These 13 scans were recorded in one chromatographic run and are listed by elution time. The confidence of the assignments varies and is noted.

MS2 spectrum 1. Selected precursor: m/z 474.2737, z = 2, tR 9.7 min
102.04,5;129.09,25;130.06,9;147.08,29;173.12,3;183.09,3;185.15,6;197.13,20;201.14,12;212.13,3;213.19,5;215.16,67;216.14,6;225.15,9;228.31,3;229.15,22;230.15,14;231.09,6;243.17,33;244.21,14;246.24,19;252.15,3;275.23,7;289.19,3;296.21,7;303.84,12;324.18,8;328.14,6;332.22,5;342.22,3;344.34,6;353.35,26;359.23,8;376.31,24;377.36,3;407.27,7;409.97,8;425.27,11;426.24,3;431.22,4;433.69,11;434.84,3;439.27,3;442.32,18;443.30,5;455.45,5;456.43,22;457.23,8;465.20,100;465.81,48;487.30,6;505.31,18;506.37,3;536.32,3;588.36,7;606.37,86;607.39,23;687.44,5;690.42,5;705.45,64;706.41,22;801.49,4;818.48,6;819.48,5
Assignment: ELVTETKK (confidence 99%)
Ion assignments:
a(1): 102.04
y(1)-H2O: 129.09
y(1): 147.08
a(2): 215.16
b(2)-H2O: 225.15
b(2): 243.17
y(2): 275.23
y(5)++: 303.84
b(3)-H2O: 324.18
b(3): 342.22
y(6)++: 353.35
y(3)-NH3: 359.23
y(3): 376.31
y(3) M+1: 377.36
b(4)-H2O: 425.27
b(4)-H2O M+1: 426.24
b(4): 443.30
precursor-H2O++: 465.20
y(4)-H2O: 487.30
y(4): 505.31
y(4) M+1: 506.37
y(5)-H2O: 588.36
y(5): 606.37
y(5) M+1: 607.39
y(6)-H2O: 687.44
y(6): 705.45
y(6) M+1: 706.41
y(7): 818.48

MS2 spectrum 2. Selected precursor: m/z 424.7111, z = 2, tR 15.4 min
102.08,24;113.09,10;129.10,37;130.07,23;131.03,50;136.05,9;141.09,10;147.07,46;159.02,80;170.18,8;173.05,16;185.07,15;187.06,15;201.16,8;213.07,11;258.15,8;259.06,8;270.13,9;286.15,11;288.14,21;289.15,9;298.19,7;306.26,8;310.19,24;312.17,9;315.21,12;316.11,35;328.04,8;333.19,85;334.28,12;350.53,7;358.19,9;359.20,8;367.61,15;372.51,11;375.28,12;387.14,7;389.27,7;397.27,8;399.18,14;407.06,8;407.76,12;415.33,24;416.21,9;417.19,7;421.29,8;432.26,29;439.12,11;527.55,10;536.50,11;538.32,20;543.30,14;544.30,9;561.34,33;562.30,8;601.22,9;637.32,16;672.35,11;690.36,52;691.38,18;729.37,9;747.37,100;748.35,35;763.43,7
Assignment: TGEEVWK (confidence 99%)
Ion assignments:
y(1)-H2O: 129.10
a(2): 131.03
b(2)-H2O: 141.09
y(1): 147.07
b(3)-H2O: 270.13
b(3): 288.14
y(2)-H2O: 315.21
y(2): 333.19
b(4)-H2O: 399.18
b(4): 417.19
y(3): 432.26
y(4)-H2O: 543.30
y(4): 561.34
y(4) M+1: 562.30
y(5)-H2O: 672.35
y(5): 690.36
y(5) M+1: 691.38
y(6)-H2O: 729.37
y(6): 747.37
y(6) M+1: 748.35

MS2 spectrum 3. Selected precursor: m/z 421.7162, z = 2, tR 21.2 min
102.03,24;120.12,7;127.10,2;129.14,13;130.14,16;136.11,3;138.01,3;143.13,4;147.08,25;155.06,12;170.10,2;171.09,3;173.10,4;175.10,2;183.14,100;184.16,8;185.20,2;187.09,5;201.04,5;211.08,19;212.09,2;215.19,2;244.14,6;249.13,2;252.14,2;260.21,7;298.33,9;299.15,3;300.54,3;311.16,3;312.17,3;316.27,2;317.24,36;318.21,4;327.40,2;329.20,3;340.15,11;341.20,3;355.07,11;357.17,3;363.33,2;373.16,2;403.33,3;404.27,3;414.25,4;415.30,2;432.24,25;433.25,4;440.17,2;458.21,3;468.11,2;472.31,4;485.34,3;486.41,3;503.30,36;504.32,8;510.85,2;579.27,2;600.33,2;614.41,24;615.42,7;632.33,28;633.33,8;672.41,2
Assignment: (-17.03)-QVEADGLK (confidence 99%)
Ion assignments:
y(1)-H2O: 129.14
y(1)-NH3: 130.14
y(1): 147.08
a(2): 183.14
b(2): 211.08
y(2): 260.21
y(3): 317.24
b(3): 340.15
y(4)-H2O: 414.25
y(4): 432.24
y(4) M+1: 433.25
y(5)-H2O: 485.34
y(5): 503.30
y(5) M+1: 504.32
y(6)-H2O: 614.41
y(6)-H2O M+1: 615.42
y(6): 632.33
y(6) M+1: 633.33

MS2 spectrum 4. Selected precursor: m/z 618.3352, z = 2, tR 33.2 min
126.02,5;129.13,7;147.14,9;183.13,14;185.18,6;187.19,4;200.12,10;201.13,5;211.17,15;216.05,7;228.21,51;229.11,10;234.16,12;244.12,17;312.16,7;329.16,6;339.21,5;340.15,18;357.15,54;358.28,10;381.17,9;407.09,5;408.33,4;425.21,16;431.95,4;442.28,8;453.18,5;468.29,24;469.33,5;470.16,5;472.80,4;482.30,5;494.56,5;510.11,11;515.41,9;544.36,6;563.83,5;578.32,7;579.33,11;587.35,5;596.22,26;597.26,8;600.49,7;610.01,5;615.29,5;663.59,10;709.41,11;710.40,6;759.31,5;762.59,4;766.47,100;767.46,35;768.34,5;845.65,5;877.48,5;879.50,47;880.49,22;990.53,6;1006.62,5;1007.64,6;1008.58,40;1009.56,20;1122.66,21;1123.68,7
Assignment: LNELGIQSFSK (confidence 99%)
Ion assignments:
y(1)-H2O: 129.13
y(1): 147.14
a(2): 200.12
b(2)-NH3: 211.17
b(2): 228.21
y(2): 234.16
a(3): 329.16
b(3)-H2O: 339.21
b(3)-NH3: 340.15
b(3): 357.15
b(3) M+1: 358.28
y(3): 381.17
a(4): 442.28
b(4)-NH3: 453.18
y(4): 468.29
y(4) M+1: 469.33
b(4): 470.16
y(5)-H2O: 578.32
y(5)-NH3: 579.33
y(5): 596.22
y(5) M+1: 597.26
y(6): 709.41
y(6) M+1: 710.40
y(7): 766.47
y(7) M+1: 767.46
y(8): 879.50
y(8) M+1: 880.49
y(9)-H2O: 990.53
y(9): 1008.58
y(9) M+1: 1009.56
y(10): 1122.66
y(10) M+1: 1123.68

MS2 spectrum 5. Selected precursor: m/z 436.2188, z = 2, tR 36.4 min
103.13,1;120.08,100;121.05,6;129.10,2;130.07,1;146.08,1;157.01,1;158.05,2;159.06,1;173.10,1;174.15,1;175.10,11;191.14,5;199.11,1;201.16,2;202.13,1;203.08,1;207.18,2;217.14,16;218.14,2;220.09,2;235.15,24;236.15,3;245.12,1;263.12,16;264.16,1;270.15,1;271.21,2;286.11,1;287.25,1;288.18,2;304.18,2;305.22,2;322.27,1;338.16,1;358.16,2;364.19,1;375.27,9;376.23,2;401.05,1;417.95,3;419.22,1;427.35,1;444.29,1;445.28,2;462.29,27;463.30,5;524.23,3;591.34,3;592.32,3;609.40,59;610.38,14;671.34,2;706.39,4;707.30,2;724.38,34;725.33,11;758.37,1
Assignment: FDFSSLR (confidence 99%)
Ion assignments:
y(1): 175.10
a(2): 235.15
b(2): 263.12
y(2)-NH3: 271.21
y(2): 288.18
y(3)-NH3: 358.16
y(3): 375.27
y(3) M+1: 376.23
y(4): 462.29
y(4) M+1: 463.30
y(5)-H2O: 591.34
y(5)-NH3: 592.32
y(5): 609.40
y(5) M+1: 610.38
y(6)-H2O: 706.39
y(6): 724.38
y(6) M+1: 725.33

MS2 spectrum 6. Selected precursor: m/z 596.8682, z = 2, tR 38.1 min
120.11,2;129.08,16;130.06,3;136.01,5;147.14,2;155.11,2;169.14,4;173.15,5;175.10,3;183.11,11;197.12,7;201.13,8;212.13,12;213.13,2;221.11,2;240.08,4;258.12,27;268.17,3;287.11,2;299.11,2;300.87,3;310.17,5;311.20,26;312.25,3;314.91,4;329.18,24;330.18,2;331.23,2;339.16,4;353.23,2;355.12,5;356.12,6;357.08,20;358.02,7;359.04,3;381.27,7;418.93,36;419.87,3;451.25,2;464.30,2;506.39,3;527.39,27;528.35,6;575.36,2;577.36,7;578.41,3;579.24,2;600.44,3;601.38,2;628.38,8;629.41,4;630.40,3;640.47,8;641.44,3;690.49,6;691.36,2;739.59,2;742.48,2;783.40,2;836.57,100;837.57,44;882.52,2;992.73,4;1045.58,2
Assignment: EAGVPVIPVAIK (confidence 99%)
Ion assignments:
y(1)-H2O: 129.08
y(1): 147.14
a(2): 173.15
b(2)-H2O: 183.11
b(2): 201.13
b(3)-H2O: 240.08
b(3): 258.12
a(4): 329.18
y(3): 331.23
b(4)-H2O: 339.16
b(4): 357.08
b(4) M+1: 358.02
y(8)++: 418.93
y(5): 527.39
y(5) M+1: 528.35
y(6): 640.47
y(6) M+1: 641.44
y(7): 739.59
y(8): 836.57
y(8) M+1: 837.57
y(10): 992.73

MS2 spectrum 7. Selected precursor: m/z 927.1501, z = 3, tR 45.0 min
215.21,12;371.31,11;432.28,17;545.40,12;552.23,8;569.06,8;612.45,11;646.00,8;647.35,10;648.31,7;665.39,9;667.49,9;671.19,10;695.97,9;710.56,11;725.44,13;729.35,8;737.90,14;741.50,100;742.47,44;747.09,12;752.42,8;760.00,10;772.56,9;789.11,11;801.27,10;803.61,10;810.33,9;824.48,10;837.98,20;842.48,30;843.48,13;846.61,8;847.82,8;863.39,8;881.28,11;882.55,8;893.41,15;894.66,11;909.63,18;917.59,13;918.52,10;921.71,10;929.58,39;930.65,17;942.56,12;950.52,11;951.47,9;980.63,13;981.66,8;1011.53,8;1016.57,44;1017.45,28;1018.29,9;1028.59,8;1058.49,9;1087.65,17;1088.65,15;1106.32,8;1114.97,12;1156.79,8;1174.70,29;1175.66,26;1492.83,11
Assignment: VDSSYISEPKVESALSASSTPVIGTVR (confidence 99%)
Ion assignments:
b(2): 215.21
y(7)++ or b(4)-H2O: 371.31
y(4): 432.28
y(5): 545.40
b(5): 552.23
b(6)-H2O: 647.35
b(6): 665.39
y(7): 741.50
y(7) M+1: 742.47
b(14)++: 747.09
b(7): 752.42
b(15)++: 803.61
y(8)-H2O: 824.48
y(8): 842.48
y(8) M+1: 843.48
b(8)-H2O: 863.39
b(8): 881.28
b(17)++: 882.55
y(9): 929.58
y(9) M+1: 930.65
a(9) or y(19)++: 950.52
y(10): 1016.57
y(10) M+1: 1017.45
y(21)++: 1058.49
y(11): 1087.65
y(22)++: 1114.97
y(12)-H2O: 1156.79
y(12): 1174.70
y(12) M+1: 1175.66
b(14): 1492.83

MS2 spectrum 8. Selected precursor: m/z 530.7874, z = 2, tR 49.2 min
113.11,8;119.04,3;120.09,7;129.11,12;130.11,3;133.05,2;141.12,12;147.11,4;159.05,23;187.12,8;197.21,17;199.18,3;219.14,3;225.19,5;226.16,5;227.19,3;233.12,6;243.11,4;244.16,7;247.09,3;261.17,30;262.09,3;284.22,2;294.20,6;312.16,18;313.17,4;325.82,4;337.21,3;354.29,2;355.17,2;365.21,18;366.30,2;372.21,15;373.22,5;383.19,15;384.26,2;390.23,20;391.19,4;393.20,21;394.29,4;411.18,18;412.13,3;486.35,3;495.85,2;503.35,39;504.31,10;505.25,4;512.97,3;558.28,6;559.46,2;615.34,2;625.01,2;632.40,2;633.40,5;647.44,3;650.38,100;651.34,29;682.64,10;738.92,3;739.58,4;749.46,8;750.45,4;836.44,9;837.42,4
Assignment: (-17.03)-QISVFLENK (confidence 99%)
Ion assignments:
immonium F: 120.09
y(1)-H2O: 129.11
y(1): 147.11
a(2): 197.21
b(2): 225.19
y(2)-NH3: 244.16
y(2): 261.17
a(3): 284.22
b(3)-H2O: 294.20
b(3): 312.16
y(3)-H2O: 372.21
y(3): 390.23
y(3) M+1: 391.19
b(4)-H2O: 393.20
b(4): 411.18
b(4) M+1: 412.13
y(4)-NH3: 486.35
y(4): 503.35
y(4) M+1: 504.31
b(5): 558.28
b(5) M+1: 559.46
y(5)-H2O: 632.40
y(5)-NH3: 633.40
y(5): 650.38
y(5) M+1: 651.34
y(6): 749.46
y(6) M+1: 750.45
y(7): 836.44
y(7) M+1: 837.42

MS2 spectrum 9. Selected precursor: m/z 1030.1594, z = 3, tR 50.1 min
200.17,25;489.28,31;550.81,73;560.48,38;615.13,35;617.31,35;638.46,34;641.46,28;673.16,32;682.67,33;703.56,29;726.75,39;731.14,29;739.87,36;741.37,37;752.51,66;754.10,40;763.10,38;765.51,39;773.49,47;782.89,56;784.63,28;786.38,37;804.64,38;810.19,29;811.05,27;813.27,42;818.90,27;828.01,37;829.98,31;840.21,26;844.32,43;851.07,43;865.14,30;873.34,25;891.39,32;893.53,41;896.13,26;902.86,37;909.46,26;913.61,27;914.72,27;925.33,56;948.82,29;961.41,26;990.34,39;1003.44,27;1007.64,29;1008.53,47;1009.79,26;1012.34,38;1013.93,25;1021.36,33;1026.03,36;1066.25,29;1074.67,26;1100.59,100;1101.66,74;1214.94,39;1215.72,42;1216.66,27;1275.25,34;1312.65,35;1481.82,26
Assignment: QVDTGNGPMDLFQTDAAINPGNSGGALVNSK (confidence 60%)
Ion assignments:
a(2): 200.17
y(5): 560.48
y(11): 1003.44
y(12): 1100.59
y(12) M+1: 1101.66
y(13): 1214.94

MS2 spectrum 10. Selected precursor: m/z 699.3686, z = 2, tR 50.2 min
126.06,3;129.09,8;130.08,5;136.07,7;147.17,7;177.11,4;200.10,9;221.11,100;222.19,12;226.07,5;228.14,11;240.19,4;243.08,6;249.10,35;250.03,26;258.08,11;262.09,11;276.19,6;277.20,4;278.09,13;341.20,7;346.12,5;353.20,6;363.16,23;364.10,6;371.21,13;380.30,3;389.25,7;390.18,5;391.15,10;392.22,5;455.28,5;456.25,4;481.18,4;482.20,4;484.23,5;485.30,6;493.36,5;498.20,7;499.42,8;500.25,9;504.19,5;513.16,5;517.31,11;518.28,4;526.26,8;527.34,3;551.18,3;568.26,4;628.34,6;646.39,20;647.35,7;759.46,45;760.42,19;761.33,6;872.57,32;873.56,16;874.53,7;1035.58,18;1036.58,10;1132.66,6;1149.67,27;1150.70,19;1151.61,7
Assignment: TFNYIIEQLEK (confidence 99%)
Ion assignments:
y(1)-H2O: 129.09
immonium Y: 136.07
y(1): 147.17
a(2): 221.11
b(2): 249.10
y(2)-H2O: 258.08
y(2): 276.19
b(3)-NH3: 346.12
b(3): 363.16
b(3) M+1: 364.10
y(3)-H2O or y(6)-H2O++: 371.21
y(6)++: 380.30
y(3): 389.25
a(4): 498.20
y(4)-NH3: 500.25
y(4): 517.31
b(4): 526.26
b(4) M+1: 527.34
y(5)-H2O: 628.34
y(5): 646.39
y(5) M+1: 647.35
y(6): 759.46
y(6) M+1: 760.42
y(7): 872.57
y(7) M+1: 873.56
y(8): 1035.58
y(8) M+1: 1036.58
y(9)-NH3: 1132.66
y(9): 1149.67
y(9) M+1: 1150.70

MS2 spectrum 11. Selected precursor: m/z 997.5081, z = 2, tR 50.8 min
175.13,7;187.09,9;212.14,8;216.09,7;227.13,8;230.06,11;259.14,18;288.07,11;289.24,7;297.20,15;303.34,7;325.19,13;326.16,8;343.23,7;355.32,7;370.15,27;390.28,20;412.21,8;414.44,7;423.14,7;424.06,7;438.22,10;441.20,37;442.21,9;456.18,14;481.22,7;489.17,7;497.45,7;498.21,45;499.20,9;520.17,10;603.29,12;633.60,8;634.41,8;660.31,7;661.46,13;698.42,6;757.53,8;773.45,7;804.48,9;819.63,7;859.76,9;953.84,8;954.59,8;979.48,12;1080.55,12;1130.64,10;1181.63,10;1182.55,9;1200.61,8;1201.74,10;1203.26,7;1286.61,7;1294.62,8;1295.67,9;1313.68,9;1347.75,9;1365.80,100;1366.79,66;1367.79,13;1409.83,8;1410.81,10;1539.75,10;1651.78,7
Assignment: AASLLEDLTTNYVNVNEK (confidence 99%)
Ion assignments:
b(3)-H2O: 212.14
b(3): 230.06
y(2)-NH3: 259.14
b(4)-H2O: 325.19
b(4): 343.23
y(3): 390.28
b(5)-H2O: 438.22
b(5): 456.18
y(4): 489.17
y(5): 603.29
y(8): 979.48
y(9): 1080.55
y(10): 1181.63
y(10) M+1: 1182.55
y(11): 1294.62
y(12): 1409.83
y(14): 1651.78

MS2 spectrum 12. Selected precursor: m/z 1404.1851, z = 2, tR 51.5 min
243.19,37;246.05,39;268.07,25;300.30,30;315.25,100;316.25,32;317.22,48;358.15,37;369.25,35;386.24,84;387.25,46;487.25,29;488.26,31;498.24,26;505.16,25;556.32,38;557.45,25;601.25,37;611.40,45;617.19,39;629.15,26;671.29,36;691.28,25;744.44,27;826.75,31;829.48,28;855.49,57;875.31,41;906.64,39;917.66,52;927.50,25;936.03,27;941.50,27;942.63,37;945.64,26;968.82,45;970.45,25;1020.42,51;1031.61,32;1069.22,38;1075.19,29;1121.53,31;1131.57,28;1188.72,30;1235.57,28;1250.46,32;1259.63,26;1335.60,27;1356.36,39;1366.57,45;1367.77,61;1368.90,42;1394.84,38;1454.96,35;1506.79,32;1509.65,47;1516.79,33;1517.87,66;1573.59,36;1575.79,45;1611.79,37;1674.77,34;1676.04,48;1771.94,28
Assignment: ESGLELDEFLTGPTAM(+15.99)AISSADAVAPAK (confidence 90%)
Ion assignments:
a(3): 246.05
y(3): 315.25
b(4)-H2O or y(4)-NH3: 369.25
y(4): 386.24
a(5): 488.26
b(5)-H2O: 498.24
y(6): 556.32
b(6)-H2O: 611.40
b(6): 629.15
y(7): 671.29
b(7): 744.44
y(9): 829.48
b(9): 1020.42
precursor-H2O++: 1394.84
y(16): 1516.79
y(17): 1573.59
y(18): 1674.77

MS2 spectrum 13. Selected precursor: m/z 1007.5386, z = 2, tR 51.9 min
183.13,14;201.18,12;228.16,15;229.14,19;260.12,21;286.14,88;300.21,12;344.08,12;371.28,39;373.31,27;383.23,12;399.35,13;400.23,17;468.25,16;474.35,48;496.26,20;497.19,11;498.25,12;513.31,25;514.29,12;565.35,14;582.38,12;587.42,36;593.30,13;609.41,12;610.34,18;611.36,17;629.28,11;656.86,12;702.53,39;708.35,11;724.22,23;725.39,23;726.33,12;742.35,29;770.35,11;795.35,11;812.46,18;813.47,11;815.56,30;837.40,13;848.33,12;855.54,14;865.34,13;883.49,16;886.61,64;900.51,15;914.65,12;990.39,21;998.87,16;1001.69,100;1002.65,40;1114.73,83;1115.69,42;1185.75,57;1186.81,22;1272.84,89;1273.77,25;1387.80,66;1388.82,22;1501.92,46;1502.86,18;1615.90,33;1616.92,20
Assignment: LGDLNNDSAIDALDLTLLK (confidence 99%)
Ion assignments:
y(2): 260.12
b(3): 286.14
a(4): 371.28
y(3): 373.31
b(4): 399.35
y(4): 474.35
b(5)-NH3: 496.26
b(5): 513.31
y(5): 587.42
y(11)++: 593.30
b(6)-H2O: 609.41
b(6)-NH3: 610.34
y(6): 702.53
b(7)-NH3: 725.39
b(7)-NH3 M+1: 726.33
b(7): 742.35
b(8)-NH3: 812.46
b(8)-NH3 M+1: 813.47
y(7): 815.56
b(9)-NH3: 883.49
y(8): 886.61
b(9): 900.51
precursor-H2O++: 998.87
y(9): 1001.69
y(9) M+1: 1002.65
y(10): 1114.73
y(10) M+1: 1115.69
y(11): 1185.75
y(11) M+1: 1186.81
y(12): 1272.84
y(12) M+1: 1273.77
y(13): 1387.80
y(13) M+1: 1388.82
y(14): 1501.92
y(14) M+1: 1502.86
y(15): 1615.90
y(15) M+1: 1616.92

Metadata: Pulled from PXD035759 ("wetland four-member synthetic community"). A four-species synthetic wetland community (cellulolytic fermenter, sulfate reducer, hydrogenotrophic and acetoclastic methanogens) was grown on cellulose for 7 days, with or without daily sulfate addition, to study cross-feeding and the response to sulfate intrusion. Conditions of this sample: organism: Ruminiclostridium cellulolyticum + Desulfovibrio vulgaris + Methanospirillum hungatei + Methanosaeta concilii; strain: H10 + Hildenborough + JF-1 + GP6; material: cells (quad-culture cell pellet); medium: modified VM medium with 10 g/L cellulose. Protein digestion was performed with trypsin. Instrument = LTQ Orbitrap Elite; fragmentation = HCD. Fragment tolerance: 0.5 m/z.